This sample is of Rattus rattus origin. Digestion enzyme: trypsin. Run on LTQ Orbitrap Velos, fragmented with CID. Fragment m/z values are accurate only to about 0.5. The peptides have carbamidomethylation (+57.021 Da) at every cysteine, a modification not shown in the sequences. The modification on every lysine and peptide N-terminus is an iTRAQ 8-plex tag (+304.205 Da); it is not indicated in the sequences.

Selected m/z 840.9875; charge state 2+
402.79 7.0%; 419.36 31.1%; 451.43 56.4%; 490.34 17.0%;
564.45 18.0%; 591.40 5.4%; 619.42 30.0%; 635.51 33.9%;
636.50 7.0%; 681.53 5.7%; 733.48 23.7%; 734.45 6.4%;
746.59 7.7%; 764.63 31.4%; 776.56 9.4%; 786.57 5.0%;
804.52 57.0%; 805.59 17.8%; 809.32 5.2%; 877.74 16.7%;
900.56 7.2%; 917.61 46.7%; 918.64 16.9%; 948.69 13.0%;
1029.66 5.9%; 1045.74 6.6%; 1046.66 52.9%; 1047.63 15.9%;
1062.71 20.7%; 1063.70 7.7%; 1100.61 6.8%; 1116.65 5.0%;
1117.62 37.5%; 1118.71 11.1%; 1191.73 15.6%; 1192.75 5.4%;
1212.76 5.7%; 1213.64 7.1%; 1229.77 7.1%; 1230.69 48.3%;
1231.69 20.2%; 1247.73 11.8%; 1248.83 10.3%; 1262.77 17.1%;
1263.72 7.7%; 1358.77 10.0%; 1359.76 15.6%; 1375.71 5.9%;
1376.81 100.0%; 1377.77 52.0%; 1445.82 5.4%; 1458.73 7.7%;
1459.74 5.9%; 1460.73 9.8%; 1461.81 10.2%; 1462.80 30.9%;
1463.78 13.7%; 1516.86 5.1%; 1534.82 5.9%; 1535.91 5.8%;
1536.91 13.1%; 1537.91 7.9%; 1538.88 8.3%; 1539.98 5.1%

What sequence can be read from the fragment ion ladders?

Given a precursor m/z of 840.9875 and a charge of 2+, the neutral mass equals 1679.960 Da.

y ladder from the C-terminus, baseline water + proton = 19.018:
y1 451.43: +432.41 = K(+304.21)
y2 564.45: +113.02 = L/I
y3 635.51: +71.06 = A
y4 764.63: +129.12 = E
y5 877.74: +113.11 = L/I
y6 948.69: +70.95 = A
y7 1062.71: +114.02 = N
y8 1191.73: +129.02 = E
y9 1262.77: +71.04 = A
MH+ exceeds the last y ion by 418.20, corresponding to N with the terminal +304.21

b series, reading in from the N-terminus, initial value a proton (1.007):
b1 419.36: +418.35 = N with the terminal +304.21
b2 490.34: +70.98 = A
b3 619.42: +129.08 = E
b4 733.48: +114.06 = N
b5 804.52: +71.04 = A
b6 917.61: +113.09 = L/I
b7 1046.66: +129.05 = E
b8 1117.62: +70.96 = A
b9 1230.69: +113.07 = L/I
Last b ion to whole peptide (MH+, less water): 432.27 = K(+304.21)

Matched to NAENAIEALK, 1679.967 Da calc. The masses do not tell L from I, so that choice is not read from the ladders.

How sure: 0.99
Peak assignments:
- b5, 804.52
- y1, 451.43
- b7, 1046.66
- b9, 1230.69
- b6, 917.61
- b8, 1117.62
- y3, 635.51
- y4, 764.63
- b1, 419.36
- b3, 619.42
- b4, 733.48
- y7, 1062.71
- b9+i, 1231.69
- y2, 564.45
- b5+i, 805.59
- y9, 1262.77
- b2, 490.34
- b6+i, 918.64
- y5, 877.74
- b7+i, 1047.63
- y8, 1191.73
- y6, 948.69
- b8+i, 1118.71
- y4-H2O, 746.59
- y9+i, 1263.72
- y7+i, 1063.70
- b6-NH3, 900.56
- b9-NH3, 1213.64
- y3+i, 636.50
- b8-NH3, 1100.61
- y7-NH3, 1045.74
- b4+i, 734.45
- b7-NH3, 1029.66
- b9-H2O, 1212.76
- a3, 591.40
- y8+i, 1192.75
- b5-H2O, 786.57